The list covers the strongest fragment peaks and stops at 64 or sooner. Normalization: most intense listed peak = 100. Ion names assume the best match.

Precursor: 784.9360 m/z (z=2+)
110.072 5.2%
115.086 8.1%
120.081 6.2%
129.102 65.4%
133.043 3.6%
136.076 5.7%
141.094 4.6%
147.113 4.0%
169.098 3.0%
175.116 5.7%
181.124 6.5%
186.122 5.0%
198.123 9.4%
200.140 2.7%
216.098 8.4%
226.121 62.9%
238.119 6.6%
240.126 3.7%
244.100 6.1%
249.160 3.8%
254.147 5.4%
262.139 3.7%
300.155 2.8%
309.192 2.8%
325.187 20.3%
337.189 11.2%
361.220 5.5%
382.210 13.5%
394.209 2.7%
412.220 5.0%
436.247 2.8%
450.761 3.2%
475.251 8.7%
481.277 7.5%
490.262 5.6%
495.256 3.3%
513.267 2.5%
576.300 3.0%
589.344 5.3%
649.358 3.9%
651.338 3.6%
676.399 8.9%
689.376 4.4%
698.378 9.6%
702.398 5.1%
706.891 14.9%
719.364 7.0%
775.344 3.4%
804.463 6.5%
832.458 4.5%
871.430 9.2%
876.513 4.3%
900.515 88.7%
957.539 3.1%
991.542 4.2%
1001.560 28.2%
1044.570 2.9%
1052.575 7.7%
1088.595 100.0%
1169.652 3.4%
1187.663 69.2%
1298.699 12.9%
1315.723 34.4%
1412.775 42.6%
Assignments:
y3 +VSR: 361.220
y4 +E: 490.262
y8: 900.515
y8^2: 450.761
y9 +T: 1001.560
y10 +S: 1088.595
y11 +V: 1187.663
y12 +Q: 1315.723
y13 +P: 1412.775
y13^2: 706.891
b2 +[Carbamidomethyl]-VP: 254.147
b3 +Q: 382.210
b4 +V: 481.277
y11-H2O: 1169.652
y12-NH3: 1298.699
y12-H2O^2: 649.358
y13-NH3^2: 698.378
a1: 129.102
int(TPT): 300.155
int(PQV): 325.187
int(PQVS): 412.220
int(PQVST): 513.267
What it could be:
1. [Carbamidomethyl]-VPQVSTPTLVEVSR - fairly confident
Modified residues: carbamidomethylation on the N-terminus | Molecular formula: C68H117N19O23 | Calculated mass: 1567.8570 Da | Backbone bonds with an ion: 8 of 13 | Measured neutral mass: 1567.857 Da | Stretches of unproven order: P7-V10, V12-R14

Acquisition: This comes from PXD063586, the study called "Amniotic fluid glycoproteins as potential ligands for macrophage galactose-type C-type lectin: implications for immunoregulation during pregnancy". Origin (species): Homo sapiens. Experimental condition: material: amniotic fluid. Protease: trypsin. Acquisition was done on Orbitrap Exploris 480.